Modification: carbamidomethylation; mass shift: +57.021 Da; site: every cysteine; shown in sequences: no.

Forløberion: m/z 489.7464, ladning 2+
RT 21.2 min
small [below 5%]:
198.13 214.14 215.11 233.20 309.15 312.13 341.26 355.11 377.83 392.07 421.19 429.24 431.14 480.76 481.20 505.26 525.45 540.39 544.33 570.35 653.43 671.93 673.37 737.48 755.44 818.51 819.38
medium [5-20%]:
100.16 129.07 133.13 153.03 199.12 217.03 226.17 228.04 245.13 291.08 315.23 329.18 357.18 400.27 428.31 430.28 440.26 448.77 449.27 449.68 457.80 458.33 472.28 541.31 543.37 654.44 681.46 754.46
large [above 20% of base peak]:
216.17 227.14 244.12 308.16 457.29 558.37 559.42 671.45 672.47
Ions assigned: 133.13 [a1], 226.17 [y2-H2O], 227.14 [y2-NH3], 244.12 [y2], 291.08 [b2-NH3], 308.16 [b2], 400.27 [y3], 421.19 [b3], 440.26 [y4-NH3], 457.29 [y4], 480.76 [prec-H2O++], 540.39 [y5-H2O], 541.31 [y5-NH3], 558.37 [y5], 559.42 [y5 isotope], 653.43 [y6-H2O], 654.44 [y6-NH3], 671.45 [y6], 818.51 [y7]
Candidate peptides:
  CM[Oxidation]ITGRPK, high, 99%
Theoretical neutral mass: 977.4787 Da
Error: -0.4 ppm
Source protein: Small ribosomal subunit protein uS14c (rps14, Q9GGE2)
Taxon: Chlamydomonas reinhardtii
Observed mass: 977.478 Da
Residues whose order the peaks leave open: P7-K8

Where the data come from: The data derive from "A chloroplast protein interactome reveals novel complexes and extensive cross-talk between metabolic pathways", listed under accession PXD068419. Sample organism: Chlamydomonas reinhardtii. Sample conditions: material: cells; genotype: expressing Venus-3xFLAG-tagged chloroplast protein; treatment: anti-FLAG affinity purification; medium: TP medium, air bubbling, 150 umol photons m-2 s-1 light; extract: FLAG pull-down eluate, in-gel tryptic digest. Peptides were produced with trypsin as the protease. The instrument used was Orbitrap Fusion Lumos. Fragment masses are of low resolution, good to about 0.5 m/z.